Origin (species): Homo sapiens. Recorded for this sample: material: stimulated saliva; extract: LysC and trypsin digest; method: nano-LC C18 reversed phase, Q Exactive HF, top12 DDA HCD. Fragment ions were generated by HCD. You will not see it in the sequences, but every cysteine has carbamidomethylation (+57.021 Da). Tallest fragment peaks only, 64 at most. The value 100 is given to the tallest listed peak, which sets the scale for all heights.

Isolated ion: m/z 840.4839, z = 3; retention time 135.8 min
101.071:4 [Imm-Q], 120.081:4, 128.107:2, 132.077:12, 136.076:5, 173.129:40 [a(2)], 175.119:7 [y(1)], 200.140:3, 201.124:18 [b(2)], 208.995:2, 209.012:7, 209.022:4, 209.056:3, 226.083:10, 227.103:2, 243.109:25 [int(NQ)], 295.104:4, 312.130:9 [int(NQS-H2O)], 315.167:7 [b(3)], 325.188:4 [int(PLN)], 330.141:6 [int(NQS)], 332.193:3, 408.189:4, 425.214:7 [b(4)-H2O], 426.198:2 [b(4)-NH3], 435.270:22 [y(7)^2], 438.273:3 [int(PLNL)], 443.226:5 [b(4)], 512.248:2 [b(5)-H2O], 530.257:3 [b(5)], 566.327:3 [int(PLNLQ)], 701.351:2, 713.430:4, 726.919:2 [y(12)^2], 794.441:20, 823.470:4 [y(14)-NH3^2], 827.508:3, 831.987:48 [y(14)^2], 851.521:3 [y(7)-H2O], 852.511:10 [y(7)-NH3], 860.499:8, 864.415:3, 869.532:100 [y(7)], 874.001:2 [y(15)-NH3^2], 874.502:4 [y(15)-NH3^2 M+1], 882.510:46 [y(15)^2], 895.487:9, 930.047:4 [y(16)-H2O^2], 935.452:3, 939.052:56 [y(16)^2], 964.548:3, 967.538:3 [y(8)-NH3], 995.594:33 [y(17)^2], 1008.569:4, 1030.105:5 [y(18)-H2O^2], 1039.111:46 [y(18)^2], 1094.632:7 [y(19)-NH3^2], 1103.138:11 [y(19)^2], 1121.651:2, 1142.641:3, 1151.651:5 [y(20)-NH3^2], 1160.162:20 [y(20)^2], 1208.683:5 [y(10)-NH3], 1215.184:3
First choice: TVNQSLLTPLNLQIDPTIQRVR (0.90)
Modified residues: none
Intensity explained: 81%
Source protein: Keratin, type II cytoskeletal 6A (KRT6A, P02538)
Protein positions: 139-160
Organism: Homo sapiens
Neutral mass: 2518.430 Da